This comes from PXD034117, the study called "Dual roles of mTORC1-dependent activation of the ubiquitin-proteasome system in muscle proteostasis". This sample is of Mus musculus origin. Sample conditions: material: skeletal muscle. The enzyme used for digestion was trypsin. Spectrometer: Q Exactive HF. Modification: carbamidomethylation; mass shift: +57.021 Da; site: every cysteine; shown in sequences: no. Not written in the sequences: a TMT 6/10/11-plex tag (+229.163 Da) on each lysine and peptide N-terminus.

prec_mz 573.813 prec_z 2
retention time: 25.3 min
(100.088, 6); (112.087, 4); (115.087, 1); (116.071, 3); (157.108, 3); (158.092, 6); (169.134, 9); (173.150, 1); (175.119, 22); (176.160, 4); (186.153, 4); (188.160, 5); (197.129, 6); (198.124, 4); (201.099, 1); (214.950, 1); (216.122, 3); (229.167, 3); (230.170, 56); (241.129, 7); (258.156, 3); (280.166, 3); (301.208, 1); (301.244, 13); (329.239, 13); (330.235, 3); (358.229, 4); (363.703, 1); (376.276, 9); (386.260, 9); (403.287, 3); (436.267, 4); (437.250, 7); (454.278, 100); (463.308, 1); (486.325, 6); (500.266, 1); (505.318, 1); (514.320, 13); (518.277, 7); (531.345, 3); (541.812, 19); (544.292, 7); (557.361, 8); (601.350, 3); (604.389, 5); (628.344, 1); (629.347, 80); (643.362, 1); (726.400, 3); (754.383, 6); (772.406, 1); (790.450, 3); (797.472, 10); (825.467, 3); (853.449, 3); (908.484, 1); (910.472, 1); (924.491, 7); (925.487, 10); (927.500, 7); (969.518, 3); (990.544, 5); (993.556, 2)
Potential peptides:
- VGQDPVM(ox)R, 99%
Modifications: oxidation on M7 | Elemental formula: C45[13C]4H84N13[15N]O15S | Monoisotopic mass: 1145.6066 Da | Intensity explained: 70% | Protein match: Single-stranded DNA-binding protein, mitochondrial (Ssbp1, Q9CYR0) | Measured neutral mass: 1145.611 Da | Order taken from the database: none
Marked peaks: 112.09 [imm(R-NH3)], 157.11 [y1-H2O], 158.09 [y1-NH3], 175.12 [y1], 230.17 [tag ion], 258.16 [y2-CH4SO], 301.24 [a1], 329.24 [b1], 386.26 [b2], 454.28 [y4-CH4SO], 486.33 [a3], 500.27 [y4-H2O], 514.32 [b3], 518.28 [y4], 541.81 [prec-CH4SO++], 601.35 [a4], 629.35 [b4], 726.40 [b5], 754.38 [y7-CH4SO], 797.47 [a6], 825.47 [b6]